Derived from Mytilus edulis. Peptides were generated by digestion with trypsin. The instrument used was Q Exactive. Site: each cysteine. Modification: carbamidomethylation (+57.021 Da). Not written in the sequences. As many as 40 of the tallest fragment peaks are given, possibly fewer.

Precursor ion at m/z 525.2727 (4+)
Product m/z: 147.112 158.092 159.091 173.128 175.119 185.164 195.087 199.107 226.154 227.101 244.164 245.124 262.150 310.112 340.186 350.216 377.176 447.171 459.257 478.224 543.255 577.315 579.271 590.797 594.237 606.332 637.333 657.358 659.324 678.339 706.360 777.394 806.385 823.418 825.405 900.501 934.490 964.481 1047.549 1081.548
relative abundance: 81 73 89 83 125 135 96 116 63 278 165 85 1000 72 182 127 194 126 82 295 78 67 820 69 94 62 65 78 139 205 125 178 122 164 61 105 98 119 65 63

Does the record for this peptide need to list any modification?
No, none.

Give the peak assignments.
175.119 [y1], 262.150 [y2], 377.176 [y3], 478.224 [y4], 579.271 [y5], 678.339 [y6], 825.405 [y7], 350.216 [b3], 659.324 [b6], 806.385 [b7], 934.490 [b8], 637.333 [b11^2], 158.092 [y1-17], 245.124 [y2-17], 185.164 [a2], 195.087 [HG internal], 199.107 [PE-28 internal], 226.154 [KP internal], 227.101 [PE internal], 310.112 [GHD internal], 340.186 [PEL internal], 447.171 [HGHD internal]

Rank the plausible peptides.
VLHGHDFKPELFVTTDSR
Reliability: 0.99

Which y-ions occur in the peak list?
y1, y2, y3, y4, y5, y6 and y7.

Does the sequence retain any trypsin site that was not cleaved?
The peptide contains none.